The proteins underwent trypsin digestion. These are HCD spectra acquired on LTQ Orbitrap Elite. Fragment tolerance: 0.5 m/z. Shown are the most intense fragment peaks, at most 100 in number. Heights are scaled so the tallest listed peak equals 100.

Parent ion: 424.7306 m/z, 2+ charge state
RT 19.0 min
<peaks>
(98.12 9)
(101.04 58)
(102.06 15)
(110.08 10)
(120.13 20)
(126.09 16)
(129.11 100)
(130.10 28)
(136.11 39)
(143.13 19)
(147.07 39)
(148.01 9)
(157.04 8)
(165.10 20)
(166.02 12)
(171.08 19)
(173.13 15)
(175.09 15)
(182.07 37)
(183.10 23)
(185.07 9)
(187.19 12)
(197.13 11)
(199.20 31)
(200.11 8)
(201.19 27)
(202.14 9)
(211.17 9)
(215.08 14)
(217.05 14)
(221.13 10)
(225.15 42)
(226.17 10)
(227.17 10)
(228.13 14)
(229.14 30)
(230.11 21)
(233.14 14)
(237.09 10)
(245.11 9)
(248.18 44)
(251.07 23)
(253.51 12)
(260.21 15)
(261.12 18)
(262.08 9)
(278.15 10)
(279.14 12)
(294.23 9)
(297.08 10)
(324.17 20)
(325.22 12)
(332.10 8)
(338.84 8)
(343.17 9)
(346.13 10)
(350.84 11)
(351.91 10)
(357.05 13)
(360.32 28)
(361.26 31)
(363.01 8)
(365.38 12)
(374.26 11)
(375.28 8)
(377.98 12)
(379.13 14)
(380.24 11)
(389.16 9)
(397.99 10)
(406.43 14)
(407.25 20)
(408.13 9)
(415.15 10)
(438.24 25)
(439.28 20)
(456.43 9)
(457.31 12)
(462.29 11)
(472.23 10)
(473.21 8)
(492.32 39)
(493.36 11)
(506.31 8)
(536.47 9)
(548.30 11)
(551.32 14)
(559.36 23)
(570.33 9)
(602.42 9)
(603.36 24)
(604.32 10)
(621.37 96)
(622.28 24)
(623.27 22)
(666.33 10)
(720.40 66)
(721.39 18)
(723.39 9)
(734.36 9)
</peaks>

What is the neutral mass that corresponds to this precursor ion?
The calculation (m/z − 1.00728) × 2 returns 847.447 Da.

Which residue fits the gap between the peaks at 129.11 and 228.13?
The match is valine (V): gap 99.02, residue mass 99.07.

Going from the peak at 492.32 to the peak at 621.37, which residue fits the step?
With a residue mass of 129.04, glutamate (E) matches the gap of 129.05.

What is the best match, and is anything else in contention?
1) GAVEMLTK, probability 99%

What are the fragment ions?
147.07 = y1; 248.18 = y2; 361.26 = y3; 492.32 = y4; 621.37 = y5; 720.40 = y6; 129.11 = b2; 228.13 = b3; 101.04 = a2; 493.36 = y4 M+1; 622.28 = y5 M+1; 721.39 = y6 M+1

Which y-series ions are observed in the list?
y1, y2, y3, y4, y5 and y6.

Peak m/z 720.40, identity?
Ion y6 is the peak at m/z 720.40: the last 6 residues (VEMLTK), charge 1+.

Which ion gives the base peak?
The m/z 129.11 peak is b2, meaning the first 2 residues (GA), charge 1+.

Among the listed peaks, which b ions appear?
b2 and b3.